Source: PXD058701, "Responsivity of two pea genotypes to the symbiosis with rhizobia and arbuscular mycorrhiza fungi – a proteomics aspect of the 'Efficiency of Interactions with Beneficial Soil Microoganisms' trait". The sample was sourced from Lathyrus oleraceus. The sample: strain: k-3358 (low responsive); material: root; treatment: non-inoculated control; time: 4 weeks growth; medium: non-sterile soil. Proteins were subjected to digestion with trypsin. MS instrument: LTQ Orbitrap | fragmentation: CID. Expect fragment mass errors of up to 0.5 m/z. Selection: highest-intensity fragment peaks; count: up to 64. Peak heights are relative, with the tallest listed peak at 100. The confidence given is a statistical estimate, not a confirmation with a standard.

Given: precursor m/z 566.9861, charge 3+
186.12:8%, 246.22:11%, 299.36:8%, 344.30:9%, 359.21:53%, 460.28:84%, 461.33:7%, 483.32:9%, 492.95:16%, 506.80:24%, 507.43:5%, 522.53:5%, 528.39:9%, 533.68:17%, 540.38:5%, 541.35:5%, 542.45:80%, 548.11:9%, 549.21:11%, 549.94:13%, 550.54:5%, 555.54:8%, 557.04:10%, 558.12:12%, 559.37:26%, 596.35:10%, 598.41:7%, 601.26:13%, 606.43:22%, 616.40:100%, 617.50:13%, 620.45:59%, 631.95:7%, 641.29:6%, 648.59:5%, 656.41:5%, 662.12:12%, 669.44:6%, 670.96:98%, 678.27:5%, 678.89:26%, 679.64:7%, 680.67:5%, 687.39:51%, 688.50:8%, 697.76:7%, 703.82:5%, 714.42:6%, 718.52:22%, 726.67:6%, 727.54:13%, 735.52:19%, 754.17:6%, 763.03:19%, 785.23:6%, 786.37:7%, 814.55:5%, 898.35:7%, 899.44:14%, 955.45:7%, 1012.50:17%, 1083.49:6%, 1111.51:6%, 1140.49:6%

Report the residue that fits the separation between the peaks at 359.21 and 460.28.
Difference 101.07, in line with threonine (T) (residue mass 101.05).

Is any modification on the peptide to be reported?
Negative.

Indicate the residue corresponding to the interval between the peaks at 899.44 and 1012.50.
The difference is 113.06, which corresponds to leucine or isoleucine (L/I), residue mass 113.08.

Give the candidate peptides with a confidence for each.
{"NDEELGKLLAGVTIAR": "almost certain, 99%"}

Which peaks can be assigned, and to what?
246.22 → y2
344.30 → y7^2
359.21 → y3
460.28 → y4
461.33 → y4 iso1
506.80 → b9^2
542.45 → b10^2
549.94 → y11^2
559.37 → y5
598.41 → y6-18
601.26 → b5
606.43 → y12^2
616.40 → y6
617.50 → y6 iso1
620.45 → b12^2
641.29 → b6-17
662.12 → y13-18^2 or b13-18^2
669.44 → y7-18
670.96 → y13^2 or b13^2
687.39 → y7
688.50 → y7 iso1
718.52 → b14-18^2
727.54 → b14^2
735.52 → y14^2
763.03 → b15^2
786.37 → b7
899.44 → b8
1012.50 → b9
1083.49 → b10
1140.49 → b11